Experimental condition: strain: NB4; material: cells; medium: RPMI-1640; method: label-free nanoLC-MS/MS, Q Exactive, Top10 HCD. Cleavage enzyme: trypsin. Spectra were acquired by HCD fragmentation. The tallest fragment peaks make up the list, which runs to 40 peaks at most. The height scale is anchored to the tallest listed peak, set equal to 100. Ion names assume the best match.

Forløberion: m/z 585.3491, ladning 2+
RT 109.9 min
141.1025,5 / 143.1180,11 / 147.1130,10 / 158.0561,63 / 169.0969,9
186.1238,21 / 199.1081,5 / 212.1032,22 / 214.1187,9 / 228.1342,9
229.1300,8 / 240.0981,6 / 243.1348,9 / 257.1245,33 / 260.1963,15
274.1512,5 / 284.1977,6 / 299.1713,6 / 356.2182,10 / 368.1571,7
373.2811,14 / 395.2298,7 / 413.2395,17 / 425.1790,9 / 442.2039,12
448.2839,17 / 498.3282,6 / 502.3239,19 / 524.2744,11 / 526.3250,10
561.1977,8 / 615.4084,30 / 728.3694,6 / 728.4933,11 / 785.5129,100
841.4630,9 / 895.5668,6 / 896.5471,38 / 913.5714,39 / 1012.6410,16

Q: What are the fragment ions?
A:
y1 +K	147.1130
y2 +L	260.1963
y3 +I	373.2811
y4 +E	502.3239
y5 +I	615.4084
y6 +I	728.4933
y7 +G	785.5129
y8 +Q	913.5714
y9 +V	1012.6410
b1 +(+43.01)-N	158.0561
b2 +V	257.1245
b4 +QG	442.2039
y8-H2O	895.5668
y8-NH3	896.5471
y8-H2O 2+	448.2839
b2-NH3	240.0981
b3-NH3	368.1571
b4-NH3	425.1790
a2	229.1300
int. VQ	228.1342
int. IE	243.1348
int. GII	284.1977
int. QGI	299.1713
int. IIE	356.2182
int. GIIE	413.2395

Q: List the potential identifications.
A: (+43.01)-NVQGIIEILK, confident, 99%